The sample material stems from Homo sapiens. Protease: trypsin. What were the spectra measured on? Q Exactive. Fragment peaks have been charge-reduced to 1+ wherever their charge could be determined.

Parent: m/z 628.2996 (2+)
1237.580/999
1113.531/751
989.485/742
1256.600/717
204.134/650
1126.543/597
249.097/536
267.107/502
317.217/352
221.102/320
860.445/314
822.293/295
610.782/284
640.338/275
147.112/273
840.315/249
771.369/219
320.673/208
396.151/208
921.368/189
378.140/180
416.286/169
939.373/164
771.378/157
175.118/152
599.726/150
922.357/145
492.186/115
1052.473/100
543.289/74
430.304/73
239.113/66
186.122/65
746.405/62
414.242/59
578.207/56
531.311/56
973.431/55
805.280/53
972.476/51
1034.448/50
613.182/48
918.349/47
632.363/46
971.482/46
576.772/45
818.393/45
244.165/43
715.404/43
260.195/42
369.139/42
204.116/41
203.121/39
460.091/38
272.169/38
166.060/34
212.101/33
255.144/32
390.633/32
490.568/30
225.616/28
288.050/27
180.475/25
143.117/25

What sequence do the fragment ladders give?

Precursor (2+) at m/z 628.2996: neutral mass 1254.585 Da.

y series, C-terminal residue first, counted from water plus a proton (19.018):
y1 147.112: +128.094 = K
y2 204.134: +57.022 = G
y3 317.217: +113.083 = L/I
y4 416.286: +99.069 = V
y5 531.311: +115.025 = D
y6 632.363: +101.052 = T
y7 746.405: +114.042 = N
y8 860.445: +114.040 = N
y9 989.485: +129.040 = E
y10 1126.543: +137.058 = H
What is left from the last y ion to MH+: 129.05 = E

b ladder from the N-terminus, baseline proton = 1.007:
b2 267.107: +266.100 = a gap, perhaps E + H
b3 396.151: +129.044 = E
b? 840.315: +444.164 = a gap of unknown composition
b? 939.373: +99.058 = V
b? 1052.473: +113.100 = L/I
Last b ion to MH+ minus water: 185.11 = a gap, perhaps G + K

The peptide EHENNTDVLGK is the match, with a theoretical mass of 1254.584 Da. Note that the steps do not separate L from I.

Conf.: 99%
Fragment annotation: y(1)+ = 147.11, y(2)-H2O+ = 186.12, y(2)+ = 204.13, a(2)+ = 239.11, b(2)-H2O+ = 249.10, b(2)+ = 267.11, y(3)+ = 317.22, b(3)-H2O+ = 378.14, b(3)+ = 396.15, y(4)+ = 416.29, b(4)-H2O+ = 492.19, y(5)+ = 531.31, y(6)+ = 632.36, y(7)+ = 746.41, b(7)-H2O+ = 822.29, b(7)+ = 840.32, y(8)+ = 860.45, b(8)-H2O+ = 921.37, b(8)-NH3+ = 922.36, b(8)+ = 939.37, y(9)-H2O+ = 971.48, y(9)-NH3+ = 972.48, y(9)+ = 989.49, b(9)-H2O+ = 1034.45, b(9)+ = 1052.47, y(10)+ = 1126.54